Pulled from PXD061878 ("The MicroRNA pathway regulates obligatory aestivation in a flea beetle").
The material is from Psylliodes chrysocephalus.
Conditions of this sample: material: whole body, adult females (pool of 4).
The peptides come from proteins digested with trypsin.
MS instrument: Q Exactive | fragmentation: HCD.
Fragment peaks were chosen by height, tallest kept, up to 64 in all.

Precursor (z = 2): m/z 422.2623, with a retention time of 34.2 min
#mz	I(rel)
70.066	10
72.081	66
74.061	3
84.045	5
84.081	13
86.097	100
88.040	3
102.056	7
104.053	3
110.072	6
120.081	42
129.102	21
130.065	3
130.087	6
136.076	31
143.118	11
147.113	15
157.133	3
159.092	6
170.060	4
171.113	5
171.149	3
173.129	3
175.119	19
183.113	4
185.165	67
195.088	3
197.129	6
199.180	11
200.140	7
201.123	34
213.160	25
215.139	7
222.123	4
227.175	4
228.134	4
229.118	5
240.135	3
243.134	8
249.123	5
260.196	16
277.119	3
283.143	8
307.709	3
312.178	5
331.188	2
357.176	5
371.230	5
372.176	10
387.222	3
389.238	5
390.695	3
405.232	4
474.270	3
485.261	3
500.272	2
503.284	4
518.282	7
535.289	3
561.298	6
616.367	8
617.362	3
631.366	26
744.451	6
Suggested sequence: VLLEELK
Confidence: very strong
Formula: C39H70N8O12 | Mass error: -1.5 ppm | Share of listed intensity explained: 60% | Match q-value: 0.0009 | Neutral mass: 842.510 Da | Order taken from the database: none
Fragment annotation: 72.08 (V immonium) | 84.05 (E-H2O immonium) | 84.08 (K-NH3 immonium) | 86.10 (L/I immonium) | 102.06 (E immonium) | 129.10 (y1-H2O) | 130.09 (y1-NH3) | 147.11 (y1) | 185.17 (a2) | 199.18 (int(LL-CO)) | 213.16 (b2) | 215.14 (int(LE-CO)) | 227.18 (int(LL)) | 243.13 (int(LE)) | 260.20 (y2) | 371.23 (y3-H2O) | 372.18 (int(LEE)) | 389.24 (y3) | 485.26 (int(LLEE)) | 500.27 (y4-H2O) | 518.28 (y4) | 631.37 (y5) | 744.45 (y6)